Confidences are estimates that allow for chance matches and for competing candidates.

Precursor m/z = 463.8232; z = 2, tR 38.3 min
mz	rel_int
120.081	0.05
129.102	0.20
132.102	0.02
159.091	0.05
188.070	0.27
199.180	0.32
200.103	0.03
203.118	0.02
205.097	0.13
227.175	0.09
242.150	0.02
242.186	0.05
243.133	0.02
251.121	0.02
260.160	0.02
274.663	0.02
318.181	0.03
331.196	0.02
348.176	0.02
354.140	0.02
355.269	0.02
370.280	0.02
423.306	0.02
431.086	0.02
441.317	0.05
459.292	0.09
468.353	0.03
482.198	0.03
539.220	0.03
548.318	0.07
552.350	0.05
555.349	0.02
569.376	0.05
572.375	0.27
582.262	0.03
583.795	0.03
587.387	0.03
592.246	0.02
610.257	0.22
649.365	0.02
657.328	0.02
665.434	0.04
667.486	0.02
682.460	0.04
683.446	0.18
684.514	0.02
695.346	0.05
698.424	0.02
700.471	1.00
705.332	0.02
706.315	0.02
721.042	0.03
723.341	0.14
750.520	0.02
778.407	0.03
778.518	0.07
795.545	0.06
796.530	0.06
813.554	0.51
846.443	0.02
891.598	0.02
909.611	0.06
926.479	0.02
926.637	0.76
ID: LLKLKAQL
Probability: 99%
Modified residues: none; Calculated mass: 925.6324 Da; Precursor mass error: -0.6 ppm; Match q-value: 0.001; Source protein: Histidine--tRNA ligase, cytoplasmic (HARS1, P12081); Protein positions: 38-45; Residues whose order the peaks leave open: none
Assigned peaks: {"y6": 700.471, "parent": 926.637, "y7": 813.554, "a2": 199.180, "y5": 572.375, "y6-NH3": 683.446, "y4": 459.292, "b2": 227.175, "b7-NH3": 778.518, "y7-NH3": 796.530, "b7": 795.545, "int. LK": 242.186, "int. KLKA": 441.317, "b4": 468.353, "int. AQ": 200.103, "int. KLK": 370.280, "y1": 132.102, "y3": 331.196, "y2-NH3": 243.133, "b6": 667.486, "y2": 260.160, "y2-H2O": 242.150, "b3": 355.269, "y5-NH3": 555.349}

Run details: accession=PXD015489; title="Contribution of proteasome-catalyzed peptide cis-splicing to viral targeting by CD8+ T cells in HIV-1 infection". The sample was taken from Homo sapiens. Sample details: strain: C8166; material: T cell line cells; treatment: uninfected; extract: HLA class I-bound peptides (W6/32 immunoprecipitation). A protease was not used on the sample before the peptides were measured. Data were collected on Orbitrap Fusion Lumos.